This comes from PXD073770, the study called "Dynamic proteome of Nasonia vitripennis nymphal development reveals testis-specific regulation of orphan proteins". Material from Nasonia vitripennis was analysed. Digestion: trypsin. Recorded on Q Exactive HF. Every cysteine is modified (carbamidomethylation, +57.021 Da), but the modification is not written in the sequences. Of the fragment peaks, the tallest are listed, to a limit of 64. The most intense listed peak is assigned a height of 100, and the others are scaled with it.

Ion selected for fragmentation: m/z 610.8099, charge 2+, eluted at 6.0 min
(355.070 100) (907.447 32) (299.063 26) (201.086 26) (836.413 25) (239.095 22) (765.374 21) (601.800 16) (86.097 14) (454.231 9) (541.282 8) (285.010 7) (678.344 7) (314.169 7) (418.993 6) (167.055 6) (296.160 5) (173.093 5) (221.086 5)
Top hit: EAIAASHQHTR, 99%
Modified residues: none
Elemental formula: C50H81N19O17
Calculated monoisotopic mass: 1219.6058 Da
Matched intensity: 50%
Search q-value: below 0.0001
Precursor neutral mass: 1219.605 Da
What each peak is: {"L/I immonium": 86.097, "a2": 173.093, "b2": 201.086, "b3-18": 296.160, "b3": 314.169, "y8^2": 454.231, "y4": 541.282, "prec-18^2": 601.800, "y5": 678.344, "y6": 765.374, "y7": 836.413, "y8": 907.447}